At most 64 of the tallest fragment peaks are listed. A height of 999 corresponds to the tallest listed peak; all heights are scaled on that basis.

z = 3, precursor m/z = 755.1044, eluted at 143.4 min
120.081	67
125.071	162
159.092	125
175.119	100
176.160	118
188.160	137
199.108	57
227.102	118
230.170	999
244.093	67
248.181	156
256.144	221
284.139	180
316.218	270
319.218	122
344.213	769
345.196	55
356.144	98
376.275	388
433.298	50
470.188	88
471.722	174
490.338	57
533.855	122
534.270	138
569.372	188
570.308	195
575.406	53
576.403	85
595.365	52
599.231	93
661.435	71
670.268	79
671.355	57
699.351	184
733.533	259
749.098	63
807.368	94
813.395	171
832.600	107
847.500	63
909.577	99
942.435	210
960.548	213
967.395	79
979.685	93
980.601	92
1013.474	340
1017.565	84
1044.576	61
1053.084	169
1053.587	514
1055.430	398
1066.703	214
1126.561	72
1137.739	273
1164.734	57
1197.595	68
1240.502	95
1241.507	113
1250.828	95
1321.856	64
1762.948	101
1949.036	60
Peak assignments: y1 +K[+229.1629] 376.275, y2 +K[+229.1629] 733.533, y3 +V 832.600, y4^2+ +F 490.338, y5 +S 1066.703, y5^2+ 533.855, y6 +A 1137.739, y6^2+ 569.372, y7 +I 1250.828, y8 +A 1321.856, y8^2+ 661.435, y11^2+ +ENE 847.500, y13^2+ +PE 960.548, b1 +[+229.1629]-N 344.213, b3 +PE 570.308, b4 +E 699.351, b5 +N 813.395, b6 +E 942.435, b7 +A 1013.474, b8 +I 1126.561, b9 +A 1197.595, a1 316.218, a4 671.355, precursor-H2O^3+ 749.098, PE-CO internal 199.108, PE internal 227.102, EN internal 244.093, PEE internal 356.144, PEEN internal 470.188, PEENE internal 599.231, PEENEA internal 670.268, F immonium 120.081, cleaved tag 230.170
Hits:
1. [+229.1629]-NPEENEAIASFVK[+229.1629]K[+229.1629] [0.99]
Modified residues: a TMT 6/10/11-plex tag on the N-terminus, a TMT 6/10/11-plex tag on K13 and a TMT 6/10/11-plex tag on K14
Chemical formula: C93[13C]12H170N21[15N]3O30
Theoretical neutral mass: 2262.2828 Da
Share of listed intensity explained: 60%
Precursor neutral mass: 2262.291 Da
Stretches of unproven order: P2-E3

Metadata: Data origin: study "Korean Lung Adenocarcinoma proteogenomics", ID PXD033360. Derived from Homo sapiens. Digestion: trypsin. The mass spectrometer used was Q Exactive, with HCD as the fragmentation method.